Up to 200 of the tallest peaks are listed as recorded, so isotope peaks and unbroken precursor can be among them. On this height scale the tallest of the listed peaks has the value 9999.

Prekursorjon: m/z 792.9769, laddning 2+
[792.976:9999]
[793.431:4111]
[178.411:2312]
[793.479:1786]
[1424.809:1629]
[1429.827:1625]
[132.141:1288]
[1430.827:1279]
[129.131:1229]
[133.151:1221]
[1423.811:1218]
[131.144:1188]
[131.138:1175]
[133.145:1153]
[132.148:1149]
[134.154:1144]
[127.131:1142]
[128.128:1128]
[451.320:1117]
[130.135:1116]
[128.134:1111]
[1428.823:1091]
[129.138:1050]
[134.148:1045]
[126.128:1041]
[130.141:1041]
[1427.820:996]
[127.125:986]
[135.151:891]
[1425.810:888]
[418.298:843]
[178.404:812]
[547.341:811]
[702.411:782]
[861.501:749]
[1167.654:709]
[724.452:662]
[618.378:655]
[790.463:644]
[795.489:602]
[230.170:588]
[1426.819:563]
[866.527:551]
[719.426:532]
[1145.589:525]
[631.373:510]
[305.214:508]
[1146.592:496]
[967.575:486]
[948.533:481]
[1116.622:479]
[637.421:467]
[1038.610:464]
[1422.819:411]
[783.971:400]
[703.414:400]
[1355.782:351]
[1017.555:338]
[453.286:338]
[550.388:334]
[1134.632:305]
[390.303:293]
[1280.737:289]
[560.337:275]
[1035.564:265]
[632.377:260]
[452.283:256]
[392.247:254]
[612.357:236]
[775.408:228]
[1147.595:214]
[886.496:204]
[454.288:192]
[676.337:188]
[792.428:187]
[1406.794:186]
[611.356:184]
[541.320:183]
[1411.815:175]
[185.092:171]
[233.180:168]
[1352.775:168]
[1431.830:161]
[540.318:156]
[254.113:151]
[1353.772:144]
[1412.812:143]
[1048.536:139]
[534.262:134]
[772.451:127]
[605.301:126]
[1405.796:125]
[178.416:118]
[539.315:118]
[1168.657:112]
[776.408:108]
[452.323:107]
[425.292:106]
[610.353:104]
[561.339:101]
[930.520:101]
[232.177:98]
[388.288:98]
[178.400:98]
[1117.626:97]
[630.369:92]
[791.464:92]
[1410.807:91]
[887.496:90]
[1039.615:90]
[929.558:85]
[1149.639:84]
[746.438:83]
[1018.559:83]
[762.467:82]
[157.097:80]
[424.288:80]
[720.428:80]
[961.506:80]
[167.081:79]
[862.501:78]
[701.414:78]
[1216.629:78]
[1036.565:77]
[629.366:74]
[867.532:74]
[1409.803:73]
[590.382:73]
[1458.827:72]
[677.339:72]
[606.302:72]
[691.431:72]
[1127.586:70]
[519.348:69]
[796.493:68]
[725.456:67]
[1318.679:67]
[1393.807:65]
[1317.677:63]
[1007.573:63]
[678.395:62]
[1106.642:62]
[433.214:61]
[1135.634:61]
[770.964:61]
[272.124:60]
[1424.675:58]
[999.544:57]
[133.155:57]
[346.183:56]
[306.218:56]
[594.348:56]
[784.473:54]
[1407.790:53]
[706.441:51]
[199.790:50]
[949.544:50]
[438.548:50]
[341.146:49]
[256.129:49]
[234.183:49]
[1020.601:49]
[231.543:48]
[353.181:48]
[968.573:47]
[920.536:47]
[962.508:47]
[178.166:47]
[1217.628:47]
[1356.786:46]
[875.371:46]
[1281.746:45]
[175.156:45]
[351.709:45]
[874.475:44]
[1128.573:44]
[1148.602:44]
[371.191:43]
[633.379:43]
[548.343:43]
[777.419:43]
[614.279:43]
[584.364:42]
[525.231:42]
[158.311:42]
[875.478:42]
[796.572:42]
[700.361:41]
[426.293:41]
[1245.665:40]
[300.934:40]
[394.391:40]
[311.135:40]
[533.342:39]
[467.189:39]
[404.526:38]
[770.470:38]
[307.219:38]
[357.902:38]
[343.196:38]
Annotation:
126.128: reporter
127.125: reporter
127.131: reporter
128.128: reporter
128.134: reporter
129.131: reporter
129.138: reporter
130.135: reporter
130.141: reporter
131.138: reporter
131.144: reporter
132.141: reporter
132.148: reporter
133.145: reporter
133.151: reporter
133.155: reporter
134.148: reporter
134.154: reporter
135.151: reporter
305.214: cleaved tag
306.218: cleaved tag M+1
390.303: a1
418.298: b1
451.320: y1
452.323: y1 M+1
519.348: a2
547.341: b2
548.343: b2 M+1
550.388: y2
590.382: a3
618.378: b3
637.421: y3
691.431: a4
701.414: b4-H2O
706.441: y4-H2O
719.426: b4
720.428: b4 M+1
724.452: y4
725.456: y4 M+1
762.467: a5
772.451: b5-H2O
783.971: parent-H2O^2
784.473: parent-H2O^2 M+1
790.463: b5
791.464: b5 M+1
792.976: parent^2
793.479: parent^2 M+1
795.489: y5
796.493: y5 M+1
861.501: b6
862.501: b6 M+1
866.527: y6
867.532: y6 M+1
920.536: a7
930.520: b7-H2O
948.533: b7
949.544: b7 M+1
967.575: y7
968.573: y7 M+1
1007.573: a8
1017.555: b8-H2O
1018.559: b8-H2O M+1
1020.601: y8-H2O
1035.564: b8
1036.565: b8 M+1
1038.610: y8
1039.615: y8 M+1
1106.642: a9
1116.622: b9-H2O
1117.626: b9-H2O M+1
1134.632: b9
1135.634: b9 M+1
1149.639: y9-H2O
1167.654: y9
1168.657: y9 M+1
Putative peptide: (tmtpro)-LEATAASSVK(tmtpro)
Estimated confidence: almost certain, 99%
Calculated monoisotopic mass: 1583.9380 Da
Cleavages seen: 9 of 9
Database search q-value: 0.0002
Protein: Anillin (ANLN, Q9NQW6)
Position in protein: 134-143
Order not fixed by the main ion series: none

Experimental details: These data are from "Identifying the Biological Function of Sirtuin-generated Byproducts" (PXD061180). Taxon: Homo sapiens. The sample: strain: HCT116; material: cell lysate; extract: soluble fraction after 48-58 °C heat gradient; multiplexed treatments: water control, O-acetyl-ADP-ribose, ADP-ribose, nicotinamide, NAD, AMP (1 mM each). Enzymatic digestion was performed using trypsin. Spectra from Orbitrap Fusion Lumos, fragmentation method HCD.